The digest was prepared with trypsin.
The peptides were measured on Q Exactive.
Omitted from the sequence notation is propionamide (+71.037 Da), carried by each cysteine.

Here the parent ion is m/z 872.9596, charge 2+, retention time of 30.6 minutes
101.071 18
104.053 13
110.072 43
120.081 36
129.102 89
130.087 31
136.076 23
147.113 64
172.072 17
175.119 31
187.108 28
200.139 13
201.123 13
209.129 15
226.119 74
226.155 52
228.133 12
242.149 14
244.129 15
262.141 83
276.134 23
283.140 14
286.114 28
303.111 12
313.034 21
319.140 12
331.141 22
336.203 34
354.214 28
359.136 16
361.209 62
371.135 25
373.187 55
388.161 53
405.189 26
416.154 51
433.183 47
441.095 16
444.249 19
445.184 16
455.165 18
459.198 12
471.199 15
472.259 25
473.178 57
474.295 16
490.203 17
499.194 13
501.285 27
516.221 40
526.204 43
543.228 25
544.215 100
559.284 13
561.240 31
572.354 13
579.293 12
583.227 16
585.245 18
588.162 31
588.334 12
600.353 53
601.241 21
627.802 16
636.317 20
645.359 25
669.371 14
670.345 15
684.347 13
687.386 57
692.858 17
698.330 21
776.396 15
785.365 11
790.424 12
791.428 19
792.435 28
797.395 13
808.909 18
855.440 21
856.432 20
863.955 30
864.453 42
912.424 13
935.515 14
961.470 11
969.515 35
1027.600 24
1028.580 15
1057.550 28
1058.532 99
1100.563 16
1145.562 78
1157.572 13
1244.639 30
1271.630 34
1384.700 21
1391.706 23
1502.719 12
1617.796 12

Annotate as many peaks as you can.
{"y1": 147.11, "y2": 262.14, "y3": 361.21, "y4": 474.30, "y5": 588.33, "y6": 645.36, "y7": 776.40, "y9": 961.47, "y10": 1058.53, "y11": 1145.56, "y12": 1244.64, "y13": 1391.71, "y15^2+": 808.91, "b2": 226.16, "b3": 354.21, "b4": 501.29, "b5": 600.35, "b6": 687.39, "b9": 969.52, "b10": 1100.56, "b11": 1157.57, "b11^2+": 579.29, "b12": 1271.63, "b12^2+": 636.32, "b13": 1384.70, "b13^2+": 692.86, "y1-H2O": 129.10, "y1-NH3": 130.09, "y2-H2O": 244.13, "y14-NH3": 1502.72, "b2-NH3": 209.13, "b3-H2O": 336.20, "b6-H2O": 669.37, "b6-NH3": 670.35, "b12-NH3^2+": 627.80, "b13-NH3^2+": 684.35, "a5": 572.35, "p-H2O^2+": 863.96, "p-NH3^2+": 864.45, "GN internal": 172.07, "VS internal": 187.11, "NI-CO internal": 200.14, "PQ internal": 226.12, "NI internal": 228.13, "QF internal": 276.13, "PGQ internal": 283.14, "MGN internal": 303.11, "PQF internal": 373.19, "PQFV internal": 472.26, "PGQMGN internal": 585.25, "immonium Q": 101.07, "immonium M": 104.05, "immonium F": 120.08}

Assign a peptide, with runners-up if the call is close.
KPQFVSPGQMGNIVDK
Assignment confidence: 0.99

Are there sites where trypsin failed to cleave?
None present.

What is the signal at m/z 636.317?
That's b12^2+ at m/z 636.317, in other words the first 12 residues (KPQFVSPGQMGN), charge 2+.

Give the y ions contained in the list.
y1, y2, y3, y4, y5, y6, y7, y9, y10, y11, y12, y13 and y15.